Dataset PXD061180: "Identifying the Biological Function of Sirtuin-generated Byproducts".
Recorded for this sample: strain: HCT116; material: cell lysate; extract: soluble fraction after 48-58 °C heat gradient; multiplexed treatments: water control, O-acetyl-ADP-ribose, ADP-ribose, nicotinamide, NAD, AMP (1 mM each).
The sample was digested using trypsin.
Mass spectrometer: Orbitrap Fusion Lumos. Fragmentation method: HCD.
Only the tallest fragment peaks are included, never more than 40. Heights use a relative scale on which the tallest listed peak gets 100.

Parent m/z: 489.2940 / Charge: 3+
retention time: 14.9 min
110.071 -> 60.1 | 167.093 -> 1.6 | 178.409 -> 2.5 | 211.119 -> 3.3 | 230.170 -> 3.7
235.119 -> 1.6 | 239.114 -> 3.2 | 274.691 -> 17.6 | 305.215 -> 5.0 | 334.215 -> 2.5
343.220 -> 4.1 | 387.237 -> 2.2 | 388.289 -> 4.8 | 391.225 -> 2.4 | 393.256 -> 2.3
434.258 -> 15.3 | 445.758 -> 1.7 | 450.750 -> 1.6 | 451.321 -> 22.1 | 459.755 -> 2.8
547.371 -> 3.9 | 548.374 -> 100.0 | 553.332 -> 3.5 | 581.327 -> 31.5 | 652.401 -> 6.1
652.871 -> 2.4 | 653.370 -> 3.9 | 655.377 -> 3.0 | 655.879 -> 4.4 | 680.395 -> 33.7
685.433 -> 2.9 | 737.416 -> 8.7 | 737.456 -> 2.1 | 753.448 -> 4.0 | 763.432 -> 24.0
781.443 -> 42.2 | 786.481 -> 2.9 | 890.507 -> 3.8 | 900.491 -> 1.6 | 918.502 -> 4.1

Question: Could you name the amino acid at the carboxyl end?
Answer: Lysine (K)

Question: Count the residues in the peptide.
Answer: Number of residues: 7.

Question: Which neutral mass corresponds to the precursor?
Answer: In daltons, 1464.860, from (m/z − 1.00728) × 3.

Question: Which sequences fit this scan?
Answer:
1. [+304.2071]-EFVTHPK[+304.2071], 99%

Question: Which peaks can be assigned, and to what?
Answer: 451.321 y1, 548.374 y2, 274.691 y2^2, 685.433 y3, 343.220 y3^2, 786.481 y4, 434.258 b1, 581.327 b2, 680.395 b3, 781.443 b4, 918.502 b5, 459.755 b5^2, 763.432 b4-18, 900.491 b5-18, 450.750 b5-18^2, 553.332 a2, 652.401 a3, 753.448 a4, 890.507 a5, 211.119 internal TH-28, 235.119 internal HP, 239.114 internal TH, 110.071 Imm-H, 305.215 cleaved tag

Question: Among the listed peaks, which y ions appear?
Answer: y1, y2, y3 and y4.

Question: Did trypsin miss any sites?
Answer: There are none.